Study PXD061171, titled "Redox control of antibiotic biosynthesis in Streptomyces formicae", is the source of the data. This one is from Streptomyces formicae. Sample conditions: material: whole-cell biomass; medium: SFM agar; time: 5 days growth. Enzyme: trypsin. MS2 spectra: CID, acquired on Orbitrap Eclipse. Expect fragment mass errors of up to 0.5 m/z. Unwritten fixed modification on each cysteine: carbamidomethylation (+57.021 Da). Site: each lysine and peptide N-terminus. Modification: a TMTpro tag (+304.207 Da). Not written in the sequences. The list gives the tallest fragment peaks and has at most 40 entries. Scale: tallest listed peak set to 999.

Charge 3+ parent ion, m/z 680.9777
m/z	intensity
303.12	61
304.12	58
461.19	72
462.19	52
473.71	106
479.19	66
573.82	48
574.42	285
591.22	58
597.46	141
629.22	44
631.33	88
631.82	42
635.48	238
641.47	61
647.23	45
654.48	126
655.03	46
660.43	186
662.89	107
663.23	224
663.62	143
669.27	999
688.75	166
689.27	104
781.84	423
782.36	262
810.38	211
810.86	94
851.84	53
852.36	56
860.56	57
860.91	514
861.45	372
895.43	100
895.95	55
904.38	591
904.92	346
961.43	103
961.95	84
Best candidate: QRGQGDAEDDWGTSNT
ID confidence: 0.99
Chemical formula: C76[13C]7H126N24[15N]2O34
Share of listed intensity explained: 38%
Backbone bonds with an ion: 9 of 15
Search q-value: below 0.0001
Organism: Streptomyces formicae
Order taken from the database: Q1-D6, A7-E8
Ion assignments:
303.12: y3-H2O
461.19: y5-H2O
473.71: b6²⁺
479.19: y5
573.82: b8²⁺
631.33: b9²⁺
647.23: y6-H2O
688.75: b10²⁺
781.84: b11²⁺
810.38: b12²⁺
860.91: b13²⁺
895.43: y8
904.38: b14²⁺
961.43: b15²⁺